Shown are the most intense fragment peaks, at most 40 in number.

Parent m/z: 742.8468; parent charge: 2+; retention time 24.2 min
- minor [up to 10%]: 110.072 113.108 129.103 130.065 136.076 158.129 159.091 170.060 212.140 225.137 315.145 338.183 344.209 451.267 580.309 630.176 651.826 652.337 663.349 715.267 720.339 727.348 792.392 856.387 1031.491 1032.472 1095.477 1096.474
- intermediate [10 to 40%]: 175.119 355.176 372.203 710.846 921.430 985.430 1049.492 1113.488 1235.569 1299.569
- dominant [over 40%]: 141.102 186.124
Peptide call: [Carbamidomethyl]-KWQEEM[Oxidation]ELYR (likely, 65%); alternatively K[Carbamidomethyl]WQEEM[Oxidation]ELYR (unlikely, 25%)
Species: Homo sapiens
Observed mass: 1483.679 Da
Annotated peaks (first sequence):
mz,ion
136.076,immonium Y
158.129,a1
159.091,immonium W
175.119,y1
186.124,b1
315.145,int. WQ
338.183,y2
344.209,a2
355.176,b2-NH3
372.203,b2
451.267,y3
580.309,y4
663.349,y5-CH4SO
710.846,prec-CH4SO²⁺
727.348,y5
792.392,y6-CH4SO
856.387,y6
921.430,y7-CH4SO
985.430,y7
1049.492,y8-CH4SO
1095.477,y8-H2O
1113.488,y8
1235.569,y9-CH4SO
1299.569,y9

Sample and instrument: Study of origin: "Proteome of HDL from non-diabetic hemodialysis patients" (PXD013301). Sample source (organism): Homo sapiens. The sample: material: HDL from plasma; clinical group: healthy control (potential kidney donor). Cleaved with trypsin. Instrument of acquisition: Q Exactive.